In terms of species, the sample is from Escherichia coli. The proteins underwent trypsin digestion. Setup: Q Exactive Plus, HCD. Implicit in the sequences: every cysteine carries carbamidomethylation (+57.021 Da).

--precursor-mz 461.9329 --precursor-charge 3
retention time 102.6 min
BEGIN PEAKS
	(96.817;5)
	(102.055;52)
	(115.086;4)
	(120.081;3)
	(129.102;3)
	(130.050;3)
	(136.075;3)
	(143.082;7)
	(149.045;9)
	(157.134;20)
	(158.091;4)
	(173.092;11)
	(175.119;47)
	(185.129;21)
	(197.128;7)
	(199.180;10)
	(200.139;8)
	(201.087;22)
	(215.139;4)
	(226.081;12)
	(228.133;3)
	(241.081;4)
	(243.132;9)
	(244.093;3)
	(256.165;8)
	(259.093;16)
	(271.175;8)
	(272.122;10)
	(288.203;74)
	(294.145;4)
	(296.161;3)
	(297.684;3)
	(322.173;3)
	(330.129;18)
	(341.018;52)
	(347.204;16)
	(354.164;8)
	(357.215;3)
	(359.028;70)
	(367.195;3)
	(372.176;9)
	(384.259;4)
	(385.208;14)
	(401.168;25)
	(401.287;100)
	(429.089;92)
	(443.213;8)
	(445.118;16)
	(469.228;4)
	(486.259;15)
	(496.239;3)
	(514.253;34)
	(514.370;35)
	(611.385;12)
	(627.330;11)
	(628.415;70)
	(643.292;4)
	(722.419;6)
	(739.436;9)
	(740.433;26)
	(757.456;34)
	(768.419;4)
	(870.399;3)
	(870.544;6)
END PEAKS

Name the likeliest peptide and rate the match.
IAAEEIENLLLR
Certainty: confident

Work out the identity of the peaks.
immonium E	102.055
AA-CO internal	115.086
AA internal	143.082
a2+	157.134
y1-NH3+	158.091
AE-CO internal	173.092
y1+	175.119
b2+	185.129
NL-CO internal	200.139
AE internal	201.087
EI-CO internal	215.139
EN-H2O internal	226.081
NL internal	228.133
EE-H2O internal	241.081
EI internal	243.132
EN internal	244.093
b3+	256.165
EE internal	259.093
y2-NH3+	271.175
AAE internal	272.122
y2+	288.203
AEE internal	330.129
EEI-H2O internal	354.164
a4+	357.215
b4-H2O+	367.195
EEI internal	372.176
y3-NH3+	384.259
b4+	385.208
AAEE internal	401.168
y3+	401.287
AEEI internal	443.213
a5+	486.259
b5-H2O+	496.239
b5+	514.253
y4+	514.370
y5-NH3+	611.385
b6+	627.330
y5+	628.415
y6-NH3+	740.433
y6+	757.456
y7+	870.544